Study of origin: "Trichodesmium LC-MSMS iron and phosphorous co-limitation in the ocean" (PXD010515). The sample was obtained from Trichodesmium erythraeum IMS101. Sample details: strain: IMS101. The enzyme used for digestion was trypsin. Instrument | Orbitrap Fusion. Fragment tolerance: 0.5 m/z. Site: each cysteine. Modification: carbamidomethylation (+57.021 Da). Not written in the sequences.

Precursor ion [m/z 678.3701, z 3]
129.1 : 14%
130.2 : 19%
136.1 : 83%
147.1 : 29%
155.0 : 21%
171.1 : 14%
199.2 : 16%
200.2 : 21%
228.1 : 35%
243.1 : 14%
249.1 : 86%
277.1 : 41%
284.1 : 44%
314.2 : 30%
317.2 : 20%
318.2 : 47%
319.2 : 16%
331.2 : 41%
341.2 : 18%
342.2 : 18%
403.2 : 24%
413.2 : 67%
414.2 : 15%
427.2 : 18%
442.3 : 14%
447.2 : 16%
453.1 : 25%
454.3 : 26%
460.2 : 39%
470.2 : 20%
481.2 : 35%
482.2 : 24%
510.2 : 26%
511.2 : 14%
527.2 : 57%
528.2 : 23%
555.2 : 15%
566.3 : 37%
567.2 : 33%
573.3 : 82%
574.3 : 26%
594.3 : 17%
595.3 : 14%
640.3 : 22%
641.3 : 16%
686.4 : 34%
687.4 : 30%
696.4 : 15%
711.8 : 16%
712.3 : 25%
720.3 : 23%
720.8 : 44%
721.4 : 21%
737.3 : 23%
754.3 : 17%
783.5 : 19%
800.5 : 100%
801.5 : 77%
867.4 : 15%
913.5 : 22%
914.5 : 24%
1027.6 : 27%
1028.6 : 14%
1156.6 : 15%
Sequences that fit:
1) YIFGLPGEENLNILEALK (0.99)
Modified residues: none | Calculated mass: 2032.0881 Da | Intensity explained: 43% | Cleavages seen: 12 of 17 | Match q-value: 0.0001
Fragment annotation:
129.1 : 14% y1-H2O
130.2 : 19% unassigned
136.1 : 83% immonium Y
147.1 : 29% y1
155.0 : 21% unassigned
171.1 : 14% unassigned
199.2 : 16% unassigned
200.2 : 21% unassigned
228.1 : 35% unassigned
243.1 : 14% y2-NH3
249.1 : 86% a2
277.1 : 41% b2
284.1 : 44% unassigned
314.2 : 30% y3-NH3
317.2 : 20% unassigned
318.2 : 47% unassigned
319.2 : 16% unassigned
331.2 : 41% y3
341.2 : 18% unassigned
342.2 : 18% unassigned
403.2 : 24% unassigned
413.2 : 67% unassigned
414.2 : 15% unassigned
427.2 : 18% unassigned
442.3 : 14% y4-H2O
447.2 : 16% unassigned
453.1 : 25% unassigned
454.3 : 26% unassigned
460.2 : 39% y4
470.2 : 20% unassigned
481.2 : 35% b4
482.2 : 24% unassigned
510.2 : 26% unassigned
511.2 : 14% unassigned
527.2 : 57% unassigned
528.2 : 23% unassigned
555.2 : 15% unassigned
566.3 : 37% unassigned
567.2 : 33% unassigned
573.3 : 82% y5
574.3 : 26% y5 iso1
594.3 : 17% b5
595.3 : 14% unassigned
640.3 : 22% unassigned
641.3 : 16% unassigned
686.4 : 34% y6
687.4 : 30% unassigned
696.4 : 15% unassigned
711.8 : 16% unassigned
712.3 : 25% unassigned
720.3 : 23% unassigned
720.8 : 44% y13^2+
721.4 : 21% unassigned
737.3 : 23% unassigned
754.3 : 17% unassigned
783.5 : 19% unassigned
800.5 : 100% y7
801.5 : 77% unassigned
867.4 : 15% unassigned
913.5 : 22% y8
914.5 : 24% unassigned
1027.6 : 27% y9
1028.6 : 14% y9 iso1
1156.6 : 15% y10